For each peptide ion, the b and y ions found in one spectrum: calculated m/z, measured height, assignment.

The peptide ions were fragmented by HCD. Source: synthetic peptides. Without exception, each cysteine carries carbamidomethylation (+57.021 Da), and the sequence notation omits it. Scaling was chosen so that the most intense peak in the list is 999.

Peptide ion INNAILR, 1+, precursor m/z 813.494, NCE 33
175.119,559 (y1)
228.134,200 (b2)
288.203,110 (y2)
342.177,360 (b3)
401.287,60 (y3)
413.214,999 (b4)
472.324,90 (y4)
526.298,300 (b5)
586.367,70 (y5)

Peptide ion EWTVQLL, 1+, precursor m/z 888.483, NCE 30
132.102,395 (y1)
245.186,125 (y2)
316.129,666 (b2)
373.245,250 (y3)
417.177,999 (b3)
516.245,208 (b4)
644.304,208 (b5)
757.388,312 (b6)

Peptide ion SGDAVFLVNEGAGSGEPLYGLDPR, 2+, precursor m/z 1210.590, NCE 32
175.119,50 (y1)
260.088,50 (b3)
272.172,999 (y2)
331.125,90 (b4)
387.199,10 (y3)
430.193,60 (b5)
557.304,50 (y5)
577.262,60 (b6)
690.346,70 (b7)
720.367,30 (y6)
789.414,30 (b8)
930.504,90 (y8)
1032.500,10 (b10)
1116.568,20 (y10)
1203.600,20 (y11)
1260.622,50 (y12)
1331.659,10 (y13)
1388.680,50 (y14)
1517.723,10 (y15)
1631.766,40 (y16)
1730.834,20 (y17)

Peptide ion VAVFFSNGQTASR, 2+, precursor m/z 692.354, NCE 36
171.113,949 (b2)
175.119,120 (y1)
262.151,80 (y2)
270.181,430 (b3)
333.188,80 (y3)
417.250,20 (b4)
434.236,130 (y4)
562.294,60 (y5)
619.316,240 (y6)
733.359,280 (y7)
820.391,999 (y8)
967.459,899 (y9)
1114.528,679 (y10)
1213.596,130 (y11)
1284.633,40 (y12)